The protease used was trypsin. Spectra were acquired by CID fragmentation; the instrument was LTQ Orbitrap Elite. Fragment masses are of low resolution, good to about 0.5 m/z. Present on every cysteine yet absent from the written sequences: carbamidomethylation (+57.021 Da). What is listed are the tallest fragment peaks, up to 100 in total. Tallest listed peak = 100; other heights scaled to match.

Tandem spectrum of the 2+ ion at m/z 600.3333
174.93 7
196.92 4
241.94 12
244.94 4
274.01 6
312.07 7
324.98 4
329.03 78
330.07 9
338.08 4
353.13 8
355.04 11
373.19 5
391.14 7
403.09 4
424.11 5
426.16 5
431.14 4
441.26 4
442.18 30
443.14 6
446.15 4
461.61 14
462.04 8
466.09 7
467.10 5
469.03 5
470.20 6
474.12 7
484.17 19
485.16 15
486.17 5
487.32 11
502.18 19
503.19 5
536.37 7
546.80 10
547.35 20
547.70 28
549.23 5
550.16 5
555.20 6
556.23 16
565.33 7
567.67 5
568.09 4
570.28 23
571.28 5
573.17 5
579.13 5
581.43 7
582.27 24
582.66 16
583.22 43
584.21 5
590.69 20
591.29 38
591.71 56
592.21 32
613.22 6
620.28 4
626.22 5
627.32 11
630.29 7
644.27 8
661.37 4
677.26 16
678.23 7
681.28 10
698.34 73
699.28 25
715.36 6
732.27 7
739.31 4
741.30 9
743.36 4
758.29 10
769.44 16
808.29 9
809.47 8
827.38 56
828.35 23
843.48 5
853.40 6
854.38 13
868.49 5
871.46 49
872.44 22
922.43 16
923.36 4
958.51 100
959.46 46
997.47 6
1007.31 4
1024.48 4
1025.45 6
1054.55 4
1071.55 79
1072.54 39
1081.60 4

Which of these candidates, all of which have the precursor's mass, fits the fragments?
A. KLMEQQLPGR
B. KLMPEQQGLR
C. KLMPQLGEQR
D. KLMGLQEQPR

The answer is A. The matched b and y ions number 17 for A, 9 for B, 9 for C and 9 for D.

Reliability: firm, 99%
Annotated peaks:
329.03 y3
442.18 y4
570.28 y5
698.34 y6
827.38 y7
958.51 y8
1071.55 y9
373.19 b3
502.18 b4
630.29 b5
758.29 b6
871.46 b7
1025.45 b9
312.07 y3-17
681.28 y6-17
1054.55 y9-17
484.17 b4-18
613.22 b5-17
741.30 b6-17
853.40 b7-18
854.38 b7-17
474.12 a4
997.47 a9
591.71 precursor-18(2+)
443.14 y4 iso1
503.19 b4 iso1
571.28 y5 iso1
699.28 y6 iso1
828.35 y7 iso1
872.44 b7 iso1
959.46 y8 iso1
1072.54 y9 iso1